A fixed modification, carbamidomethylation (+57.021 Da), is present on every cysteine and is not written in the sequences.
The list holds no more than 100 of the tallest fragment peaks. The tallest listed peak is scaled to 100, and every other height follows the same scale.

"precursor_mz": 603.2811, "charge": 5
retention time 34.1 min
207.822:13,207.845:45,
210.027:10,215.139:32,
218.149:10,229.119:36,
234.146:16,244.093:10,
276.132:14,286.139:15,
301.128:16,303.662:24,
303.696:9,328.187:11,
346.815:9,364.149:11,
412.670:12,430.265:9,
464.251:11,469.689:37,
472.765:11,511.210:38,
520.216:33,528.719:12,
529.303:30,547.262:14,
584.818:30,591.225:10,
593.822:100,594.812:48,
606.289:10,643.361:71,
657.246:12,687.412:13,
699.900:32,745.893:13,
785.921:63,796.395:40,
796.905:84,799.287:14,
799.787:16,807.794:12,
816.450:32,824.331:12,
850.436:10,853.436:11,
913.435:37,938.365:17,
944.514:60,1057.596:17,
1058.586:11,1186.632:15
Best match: YHAHDEANTCNEGDLVEIQETRPVSK
Assignment confidence: firm, 99%
PTMs: only the fixed ones
Formula: C125H194N38O47S
Bond coverage: 15 of 25
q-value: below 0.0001
Source protein: Small ribosomal subunit protein uS17 (rpsQ, A0A2S8IPS7)
Position in protein: 49-74
Stretches of unproven order: Y1-H2, A3-A7, C10-N11, G13-D14, T21-R22, P23-V24, S25-K26
Matched peaks:
- 593.822: y10++
- 643.361: y11++
- 785.921: y14++
- 944.514: y8
- 511.210: b9-H2O++
- 469.689: b8++
- 229.119: int DL
- 520.216: b9++
- 699.900: y12++
- 816.450: y7
- 529.303: y9++
- 584.818: y10-H2O++
- 1057.596: y9
- 938.365: b8
- 301.128: b2
- 234.146: y2
- 799.787: b14-NH3++ M+1
- 286.139: int GDL
- 1186.632: y10
- 799.287: b14-NH3++
- 687.412: y6
- 807.794: b14++
- 412.670: b7++
- 824.331: b7
- 657.246: b11++
- 328.187: int DLV
- 472.765: y8++
- 464.251: y8-NH3++
- 244.093: int NE
- 591.225: b10-H2O++
- 850.436: y15++
- 430.265: y4

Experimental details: The sample analysed here came from Burkholderia sp. H5.7(2011). The sample: strain: SRS-46; genome: SAMN08567954; material: cells; treatment: untreated (no uranium); dose: 0 µM uranium; time: 1 day; medium: 4 M medium with 0.04% yeast extract. Digest: trypsin. Note that the instrument was Q Exactive.